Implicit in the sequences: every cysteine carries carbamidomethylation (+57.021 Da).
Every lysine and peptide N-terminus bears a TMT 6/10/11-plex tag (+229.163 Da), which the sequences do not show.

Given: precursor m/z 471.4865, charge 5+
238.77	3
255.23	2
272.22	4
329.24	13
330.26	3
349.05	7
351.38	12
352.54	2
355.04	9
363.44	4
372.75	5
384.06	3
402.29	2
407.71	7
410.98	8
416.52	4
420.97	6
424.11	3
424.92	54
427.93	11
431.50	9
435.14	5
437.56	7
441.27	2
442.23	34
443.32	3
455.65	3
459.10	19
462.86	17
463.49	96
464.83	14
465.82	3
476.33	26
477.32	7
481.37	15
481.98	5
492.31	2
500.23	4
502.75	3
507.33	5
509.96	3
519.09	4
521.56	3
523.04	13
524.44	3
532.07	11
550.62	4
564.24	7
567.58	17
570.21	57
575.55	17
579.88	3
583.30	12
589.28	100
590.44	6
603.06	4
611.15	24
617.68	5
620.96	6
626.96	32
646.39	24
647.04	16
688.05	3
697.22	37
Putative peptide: KNFLTAAIRPHGIFGPR (99%)
Modifications: only the fixed ones; Chemical formula: C104[13C]8H179N29[15N]2O24; Theoretical neutral mass: 2352.3948 Da; Precursor mass error: +0.5 ppm; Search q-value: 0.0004; Protein's organism: Mus musculus; Neutral mass: 2352.396 Da; Order taken from the database: K1-N2, I8-H11, P16-R17
Fragment assignments:
238.77	3 <?>
255.23	2 <?>
272.22	4 <y2>
329.24	13 <y3>
330.26	3 <?>
349.05	7 <?>
351.38	12 <b2 2+>
352.54	2 <?>
355.04	9 <?>
363.44	4 <?>
372.75	5 <?>
384.06	3 <?>
402.29	2 <?>
407.71	7 <?>
410.98	8 <?>
416.52	4 <?>
420.97	6 <?>
424.11	3 <?>
424.92	54 <b3 2+>
427.93	11 <?>
431.50	9 <y12 3+>
435.14	5 <?>
437.56	7 <?>
441.27	2 <?>
442.23	34 <?>
443.32	3 <?>
455.65	3 <?>
459.10	19 <?>
462.86	17 <?>
463.49	96 <?>
464.83	14 <?>
465.82	3 <?>
476.33	26 <y4>
477.32	7 <y4 isotope>
481.37	15 <b4 2+>
481.98	5 <?>
492.31	2 <?>
500.23	4 <?>
502.75	3 <?>
507.33	5 <?>
509.96	3 <?>
519.09	4 <?>
521.56	3 <?>
523.04	13 <?>
524.44	3 <?>
532.07	11 <b5 2+>
550.62	4 <?>
564.24	7 <?>
567.58	17 <b6 2+>
570.21	57 <b11 3+>
575.55	17 <y10 2+>
579.88	3 <?>
583.30	12 <?>
589.28	100 <y5>
590.44	6 <y5 isotope>
603.06	4 <?>
611.15	24 <y11 2+>
617.68	5 <?>
620.96	6 <?>
626.96	32 <b13 3+>
646.39	24 <y6>
647.04	16 <?>
688.05	3 <?>
697.22	37 <y13 2+>

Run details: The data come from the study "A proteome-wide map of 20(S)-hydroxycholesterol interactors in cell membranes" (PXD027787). Material from Mus musculus was analysed. Conditions of this sample: strain: NIH3T3; material: cell lysate; extract: biotinylated 20(S)-hydroxycholesterol probe pulldown; method: TMT10plex labelling, real-time search. Proteins were digested with trypsin. Fragmented by CID. Fragment masses are of low resolution, good to about 0.5 m/z.